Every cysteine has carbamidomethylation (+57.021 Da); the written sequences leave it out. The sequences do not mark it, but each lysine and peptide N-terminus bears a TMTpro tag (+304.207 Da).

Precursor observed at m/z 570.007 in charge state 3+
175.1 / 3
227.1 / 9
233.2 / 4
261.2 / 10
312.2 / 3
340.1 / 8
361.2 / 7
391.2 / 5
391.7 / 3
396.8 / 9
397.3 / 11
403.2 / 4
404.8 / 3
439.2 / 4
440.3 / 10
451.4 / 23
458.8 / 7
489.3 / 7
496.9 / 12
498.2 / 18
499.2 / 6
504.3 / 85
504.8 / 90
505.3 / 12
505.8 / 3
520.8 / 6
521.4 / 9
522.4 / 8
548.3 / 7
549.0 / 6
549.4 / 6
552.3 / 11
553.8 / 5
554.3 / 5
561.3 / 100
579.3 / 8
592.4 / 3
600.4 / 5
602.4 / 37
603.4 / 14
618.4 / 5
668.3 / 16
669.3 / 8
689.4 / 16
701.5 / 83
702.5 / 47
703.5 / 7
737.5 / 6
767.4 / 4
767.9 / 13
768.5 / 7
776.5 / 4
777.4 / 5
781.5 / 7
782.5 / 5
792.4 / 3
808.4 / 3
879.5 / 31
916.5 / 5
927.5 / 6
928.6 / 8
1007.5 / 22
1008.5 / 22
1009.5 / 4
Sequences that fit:
- LALVPEIVAHADR (prob. 0.99)
Modifications: only the fixed ones; Species: Streptomyces formicae; Observed mass: 1706.999 Da; Residues the ladder does not order: L1-A2, P5-E6, V8-A9, A11-D12
Annotated peaks:
* 561.3 = b8-H2O++
* 504.8 = y9++
* 701.5 = b4
* 702.5 = b4 isotope
* 602.4 = b3
* 1007.5 = y9
* 498.2 = y4
* 668.3 = y6
* 603.4 = b3 isotope
* 767.9 = b12++
* 552.3 = y5-NH3
* 261.2 = y7+++
* 669.3 = y6 isotope
* 489.3 = b2
* 781.5 = y7
* 361.2 = y3
* 499.2 = y4 isotope
* 927.5 = b6
* 520.8 = b7++
* 553.8 = y10++
* 391.2 = y7++
* 175.1 = y1

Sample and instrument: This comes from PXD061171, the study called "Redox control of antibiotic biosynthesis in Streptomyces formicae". This sample is of Streptomyces formicae origin. Experimental condition: material: whole-cell biomass; medium: SFM agar; time: 5 days growth. The enzyme used for digestion was trypsin. Spectra were acquired by CID fragmentation; the instrument was Orbitrap Eclipse. Fragments were measured at unit resolution, so match them within 0.5 m/z.